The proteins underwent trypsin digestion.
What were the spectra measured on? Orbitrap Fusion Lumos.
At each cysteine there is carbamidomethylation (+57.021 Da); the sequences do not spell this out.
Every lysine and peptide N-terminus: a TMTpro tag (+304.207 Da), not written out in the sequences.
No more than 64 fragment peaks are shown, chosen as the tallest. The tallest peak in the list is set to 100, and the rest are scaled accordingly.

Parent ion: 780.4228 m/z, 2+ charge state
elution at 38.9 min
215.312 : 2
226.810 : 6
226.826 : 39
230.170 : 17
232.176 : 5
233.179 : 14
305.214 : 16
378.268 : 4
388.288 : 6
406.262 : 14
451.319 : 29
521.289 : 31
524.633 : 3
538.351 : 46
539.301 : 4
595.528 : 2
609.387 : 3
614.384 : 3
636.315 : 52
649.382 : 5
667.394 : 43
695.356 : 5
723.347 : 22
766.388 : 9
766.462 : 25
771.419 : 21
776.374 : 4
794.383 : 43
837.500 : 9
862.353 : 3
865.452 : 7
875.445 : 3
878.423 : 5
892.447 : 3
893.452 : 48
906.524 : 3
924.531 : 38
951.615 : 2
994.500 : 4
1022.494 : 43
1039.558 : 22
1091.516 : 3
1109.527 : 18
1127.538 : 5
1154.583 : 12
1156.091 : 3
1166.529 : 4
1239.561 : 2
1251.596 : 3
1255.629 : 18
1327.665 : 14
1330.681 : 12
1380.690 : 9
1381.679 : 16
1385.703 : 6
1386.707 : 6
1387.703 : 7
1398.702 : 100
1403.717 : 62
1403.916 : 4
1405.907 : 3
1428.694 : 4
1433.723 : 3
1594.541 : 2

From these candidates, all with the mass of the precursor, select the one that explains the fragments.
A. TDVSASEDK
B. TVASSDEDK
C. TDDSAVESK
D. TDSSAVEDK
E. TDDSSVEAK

TDDSAVESK, listed as C. Matching b and y ions: 8 for A, 6 for B, 16 for C, 10 for D and 10 for E.

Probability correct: 0.99
Ions assigned:
  305.214 whole tag
  378.268 a1
  406.262 b1
  451.319 y1
  521.289 b2
  538.351 y2
  636.315 b3
  649.382 y3-H2O
  667.394 y3
  695.356 a4
  723.347 b4
  766.388 a5
  766.462 y4
  771.419 p-H2O++
  776.374 b5-H2O
  794.383 b5
  837.500 y5
  865.452 a6
  875.445 b6-H2O
  893.452 b6
  906.524 y6-H2O
  924.531 y6
  994.500 a7
  1022.494 b7
  1039.558 y7
  1091.516 b8-H2O
  1109.527 b8
  1154.583 y8